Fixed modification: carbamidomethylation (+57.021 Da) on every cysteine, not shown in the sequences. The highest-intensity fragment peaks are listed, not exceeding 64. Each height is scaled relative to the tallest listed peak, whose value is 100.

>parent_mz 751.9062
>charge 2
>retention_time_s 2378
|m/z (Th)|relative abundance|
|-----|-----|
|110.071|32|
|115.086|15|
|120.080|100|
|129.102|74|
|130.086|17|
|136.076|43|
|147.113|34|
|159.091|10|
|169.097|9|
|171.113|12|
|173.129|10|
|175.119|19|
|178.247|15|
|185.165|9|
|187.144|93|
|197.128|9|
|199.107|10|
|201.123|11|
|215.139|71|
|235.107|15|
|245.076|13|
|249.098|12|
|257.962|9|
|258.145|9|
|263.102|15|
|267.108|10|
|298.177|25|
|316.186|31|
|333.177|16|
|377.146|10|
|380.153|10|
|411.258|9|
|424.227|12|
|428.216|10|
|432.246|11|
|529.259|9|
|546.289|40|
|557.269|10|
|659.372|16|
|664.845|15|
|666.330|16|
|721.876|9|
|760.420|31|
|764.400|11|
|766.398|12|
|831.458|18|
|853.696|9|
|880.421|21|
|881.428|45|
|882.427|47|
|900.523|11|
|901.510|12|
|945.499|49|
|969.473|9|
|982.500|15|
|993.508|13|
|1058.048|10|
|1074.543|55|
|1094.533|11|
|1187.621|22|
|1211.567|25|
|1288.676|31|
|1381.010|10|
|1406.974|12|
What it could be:
* TLTLENATINVGEK (secure, 99%)
Modified residues: none | Explained intensity: 48% | Bond coverage: 11 of 13 | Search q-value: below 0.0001
Explained peaks: a2 = 187.144; y1-H2O = 129.102; b2 = 215.139; y10 = 1074.543; y9 = 945.499; y5 = 546.289; y1 = 147.113; y7 = 760.420; b3 = 316.186; y12 = 1288.676; b3-H2O = 298.177; y11 = 1187.621; y8 = 831.458; y1-NH3 = 130.086; y6 = 659.372; y3 = 333.177; y4 = 432.246; internal LENA = 428.216; b4-H2O = 411.258; b2-H2O = 197.128; y5-NH3 = 529.259; y2-H2O = 258.145

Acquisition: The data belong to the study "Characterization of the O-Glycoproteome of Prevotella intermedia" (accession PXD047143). Organism(s): Prevotella intermedia ATCC 25611 = DSM 20706. Sample details: strain: ATCC 25611. Cleaved with trypsin. Run on Orbitrap Fusion Lumos.